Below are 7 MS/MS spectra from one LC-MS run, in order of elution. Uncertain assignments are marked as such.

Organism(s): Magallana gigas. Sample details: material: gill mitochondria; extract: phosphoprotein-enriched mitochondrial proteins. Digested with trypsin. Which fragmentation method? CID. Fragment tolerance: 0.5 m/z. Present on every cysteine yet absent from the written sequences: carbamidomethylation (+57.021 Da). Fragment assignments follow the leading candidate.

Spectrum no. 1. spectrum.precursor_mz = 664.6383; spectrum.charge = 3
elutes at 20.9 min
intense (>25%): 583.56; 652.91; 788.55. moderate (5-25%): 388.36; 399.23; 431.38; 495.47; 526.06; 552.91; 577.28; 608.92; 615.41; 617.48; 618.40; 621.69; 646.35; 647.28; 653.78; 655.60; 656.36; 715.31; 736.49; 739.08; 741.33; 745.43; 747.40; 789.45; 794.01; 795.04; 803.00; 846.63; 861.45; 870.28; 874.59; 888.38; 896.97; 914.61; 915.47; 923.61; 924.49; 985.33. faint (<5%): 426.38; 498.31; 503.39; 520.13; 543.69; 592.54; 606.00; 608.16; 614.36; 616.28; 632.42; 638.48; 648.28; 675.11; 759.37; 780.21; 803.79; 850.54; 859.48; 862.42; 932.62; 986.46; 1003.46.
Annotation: no ion series assigned
Suggested sequence: no reliable match

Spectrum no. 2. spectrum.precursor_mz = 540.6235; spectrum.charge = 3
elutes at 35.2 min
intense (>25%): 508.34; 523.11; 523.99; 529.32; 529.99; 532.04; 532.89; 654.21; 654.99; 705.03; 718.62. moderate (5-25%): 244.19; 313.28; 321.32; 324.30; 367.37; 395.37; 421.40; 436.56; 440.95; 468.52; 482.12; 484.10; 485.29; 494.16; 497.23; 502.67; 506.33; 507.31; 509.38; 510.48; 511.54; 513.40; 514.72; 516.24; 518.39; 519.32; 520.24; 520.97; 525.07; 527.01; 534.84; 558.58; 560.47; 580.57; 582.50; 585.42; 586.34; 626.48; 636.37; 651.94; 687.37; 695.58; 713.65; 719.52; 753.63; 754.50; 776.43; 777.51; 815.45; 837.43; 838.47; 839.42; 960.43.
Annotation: no ion series assigned
Suggested sequence: unidentified

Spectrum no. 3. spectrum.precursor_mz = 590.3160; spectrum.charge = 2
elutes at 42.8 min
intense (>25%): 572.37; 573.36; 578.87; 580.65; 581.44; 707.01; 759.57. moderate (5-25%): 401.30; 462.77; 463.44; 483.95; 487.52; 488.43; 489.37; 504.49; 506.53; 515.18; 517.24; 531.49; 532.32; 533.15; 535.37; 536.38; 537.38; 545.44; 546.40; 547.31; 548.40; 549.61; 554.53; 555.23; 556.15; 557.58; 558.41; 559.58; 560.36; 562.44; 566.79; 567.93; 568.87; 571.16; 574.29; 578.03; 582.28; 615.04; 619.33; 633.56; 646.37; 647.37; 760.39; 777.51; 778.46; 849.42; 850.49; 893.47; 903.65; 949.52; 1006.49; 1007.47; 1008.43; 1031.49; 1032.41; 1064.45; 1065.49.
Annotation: no ion series assigned
Suggested sequence: no confident match

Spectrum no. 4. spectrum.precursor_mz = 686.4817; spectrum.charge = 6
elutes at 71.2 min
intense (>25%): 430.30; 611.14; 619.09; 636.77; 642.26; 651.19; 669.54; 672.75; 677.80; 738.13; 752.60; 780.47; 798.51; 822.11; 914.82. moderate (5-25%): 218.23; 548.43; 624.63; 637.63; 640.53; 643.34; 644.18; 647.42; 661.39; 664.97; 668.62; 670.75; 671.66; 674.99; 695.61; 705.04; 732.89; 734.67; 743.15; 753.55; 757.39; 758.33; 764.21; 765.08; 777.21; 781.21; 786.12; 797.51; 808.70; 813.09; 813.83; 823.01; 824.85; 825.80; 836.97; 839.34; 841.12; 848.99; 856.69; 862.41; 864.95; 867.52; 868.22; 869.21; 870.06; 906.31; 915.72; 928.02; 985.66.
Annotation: no ion series assigned
Suggested sequence: unknown

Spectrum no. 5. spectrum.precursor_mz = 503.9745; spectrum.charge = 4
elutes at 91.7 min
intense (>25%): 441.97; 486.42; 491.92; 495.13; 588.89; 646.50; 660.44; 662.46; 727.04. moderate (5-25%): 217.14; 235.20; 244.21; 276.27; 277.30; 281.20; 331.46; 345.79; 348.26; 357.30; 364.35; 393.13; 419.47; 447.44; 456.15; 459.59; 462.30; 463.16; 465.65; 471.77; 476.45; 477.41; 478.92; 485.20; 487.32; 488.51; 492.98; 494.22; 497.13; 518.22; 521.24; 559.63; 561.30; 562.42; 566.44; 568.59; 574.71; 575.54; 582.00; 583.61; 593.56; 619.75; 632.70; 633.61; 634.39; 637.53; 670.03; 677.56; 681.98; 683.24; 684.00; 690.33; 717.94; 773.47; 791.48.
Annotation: no ion series assigned
Suggested sequence: none found

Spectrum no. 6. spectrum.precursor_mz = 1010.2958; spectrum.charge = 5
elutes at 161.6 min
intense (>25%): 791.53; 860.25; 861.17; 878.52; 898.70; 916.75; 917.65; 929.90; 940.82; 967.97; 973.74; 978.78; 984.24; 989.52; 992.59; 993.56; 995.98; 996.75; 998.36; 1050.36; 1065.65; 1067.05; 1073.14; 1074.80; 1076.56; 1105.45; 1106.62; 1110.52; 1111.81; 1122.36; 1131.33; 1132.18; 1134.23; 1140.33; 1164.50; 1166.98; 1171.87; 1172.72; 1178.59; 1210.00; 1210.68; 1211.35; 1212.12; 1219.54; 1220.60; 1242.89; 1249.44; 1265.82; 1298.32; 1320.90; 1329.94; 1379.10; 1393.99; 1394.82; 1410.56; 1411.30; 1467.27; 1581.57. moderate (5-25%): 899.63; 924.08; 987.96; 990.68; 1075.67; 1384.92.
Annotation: no ion series assigned
Suggested sequence: unknown

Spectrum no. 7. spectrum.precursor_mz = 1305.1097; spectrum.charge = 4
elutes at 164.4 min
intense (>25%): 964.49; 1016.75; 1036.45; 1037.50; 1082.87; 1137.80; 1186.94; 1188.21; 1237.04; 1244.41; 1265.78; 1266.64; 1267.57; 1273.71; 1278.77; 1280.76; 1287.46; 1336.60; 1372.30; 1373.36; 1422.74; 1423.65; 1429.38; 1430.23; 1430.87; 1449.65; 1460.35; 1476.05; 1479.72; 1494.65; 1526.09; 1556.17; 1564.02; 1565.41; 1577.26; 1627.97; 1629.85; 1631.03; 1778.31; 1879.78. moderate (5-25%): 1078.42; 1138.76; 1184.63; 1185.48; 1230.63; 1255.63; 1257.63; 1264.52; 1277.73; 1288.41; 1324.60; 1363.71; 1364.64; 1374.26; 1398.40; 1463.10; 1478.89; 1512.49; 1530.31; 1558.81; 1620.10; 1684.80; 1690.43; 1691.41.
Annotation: no ion series assigned
Suggested sequence: no peptide assigned